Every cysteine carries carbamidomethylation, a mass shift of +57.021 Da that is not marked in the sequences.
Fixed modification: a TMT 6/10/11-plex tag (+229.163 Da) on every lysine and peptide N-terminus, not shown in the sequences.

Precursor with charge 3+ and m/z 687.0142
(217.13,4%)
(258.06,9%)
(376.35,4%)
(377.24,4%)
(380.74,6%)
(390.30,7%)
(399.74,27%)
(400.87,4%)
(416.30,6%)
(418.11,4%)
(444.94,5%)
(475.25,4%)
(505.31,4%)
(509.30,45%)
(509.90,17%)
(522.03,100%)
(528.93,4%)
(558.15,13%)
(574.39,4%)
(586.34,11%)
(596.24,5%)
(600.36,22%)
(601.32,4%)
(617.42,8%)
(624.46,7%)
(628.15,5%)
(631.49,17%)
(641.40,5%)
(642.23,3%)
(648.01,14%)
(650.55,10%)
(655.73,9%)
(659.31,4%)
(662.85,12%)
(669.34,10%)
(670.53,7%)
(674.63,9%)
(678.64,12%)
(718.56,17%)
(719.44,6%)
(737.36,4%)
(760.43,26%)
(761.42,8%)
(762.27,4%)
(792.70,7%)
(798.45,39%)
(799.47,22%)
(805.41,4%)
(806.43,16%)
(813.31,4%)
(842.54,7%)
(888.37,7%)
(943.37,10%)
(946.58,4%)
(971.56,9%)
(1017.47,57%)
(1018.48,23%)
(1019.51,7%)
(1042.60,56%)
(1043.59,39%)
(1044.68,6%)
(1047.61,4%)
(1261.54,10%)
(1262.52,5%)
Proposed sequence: CPLCQEPFPDGLQLR
Probability: 0.99
Close rivals: none close
PTMs: only the fixed ones | Explained intensity: 68% | Bond coverage: 10 of 14 | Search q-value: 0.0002 | Protein match: E3 ubiquitin-protein ligase TRIM47 (TRIM47, Q96LD4)
Annotated peaks:
| m/z | ion |
|---|---|
| 522.03 | y9++ |
| 1017.47 | b6 |
| 1042.60 | y9 |
| 509.30 | b6++ |
| 1043.59 | y9 iso1 |
| 798.45 | y7 |
| 399.74 | y7++ |
| 760.43 | b4 |
| 1018.48 | b6 iso1 |
| 799.47 | y7 iso1 |
| 600.36 | b3 |
| 631.49 | b8++ |
| 558.15 | b7++ |
| 586.34 | y5 |
| 650.55 | y11++ |
| 1261.54 | b8 |
| 943.37 | b14++ |
| 761.42 | b4 iso1 |
| 888.37 | b5 |
| 390.30 | b1 |
| 416.30 | y3 |
| 1262.52 | b8 iso1 |
| 641.40 | y11-H2O++ |
| 601.32 | b3 iso1 |
| 737.36 | b10++ |

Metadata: Material from Homo sapiens was analysed. The sample: fraction: 2. Peptides were produced with trypsin as the protease. Recorded with CID fragmentation (instrument: Orbitrap Fusion Lumos). The fragment scans are low resolution (about ±0.5 m/z).